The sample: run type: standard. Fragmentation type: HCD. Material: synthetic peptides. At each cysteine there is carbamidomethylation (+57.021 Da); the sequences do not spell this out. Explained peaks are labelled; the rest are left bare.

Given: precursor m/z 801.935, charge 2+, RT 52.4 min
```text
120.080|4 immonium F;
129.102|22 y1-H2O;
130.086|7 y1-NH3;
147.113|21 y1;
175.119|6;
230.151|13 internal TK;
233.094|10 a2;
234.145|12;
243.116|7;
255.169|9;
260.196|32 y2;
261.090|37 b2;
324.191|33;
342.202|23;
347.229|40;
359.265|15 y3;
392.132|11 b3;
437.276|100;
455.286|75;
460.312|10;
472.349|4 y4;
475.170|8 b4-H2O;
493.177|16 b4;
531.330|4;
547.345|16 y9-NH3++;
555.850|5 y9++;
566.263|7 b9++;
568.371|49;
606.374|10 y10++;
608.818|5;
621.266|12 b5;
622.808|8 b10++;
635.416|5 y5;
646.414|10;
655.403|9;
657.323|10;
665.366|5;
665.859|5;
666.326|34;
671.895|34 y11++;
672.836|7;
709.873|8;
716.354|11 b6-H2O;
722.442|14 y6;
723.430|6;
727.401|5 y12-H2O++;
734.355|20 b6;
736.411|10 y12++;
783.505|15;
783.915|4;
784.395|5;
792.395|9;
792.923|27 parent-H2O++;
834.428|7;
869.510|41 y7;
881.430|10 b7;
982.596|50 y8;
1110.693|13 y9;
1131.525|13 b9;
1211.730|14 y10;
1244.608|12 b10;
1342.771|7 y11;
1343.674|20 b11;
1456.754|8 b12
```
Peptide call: MEMTKLFSYIVIK, probability 99%
Mods: none
Chemical formula: C75H123N15O19S2
Monoisotopic mass: 1601.8561 Da
Explained intensity: 53%
Backbone bonds with an ion: 12 of 12
Neutral mass: 1601.855 Da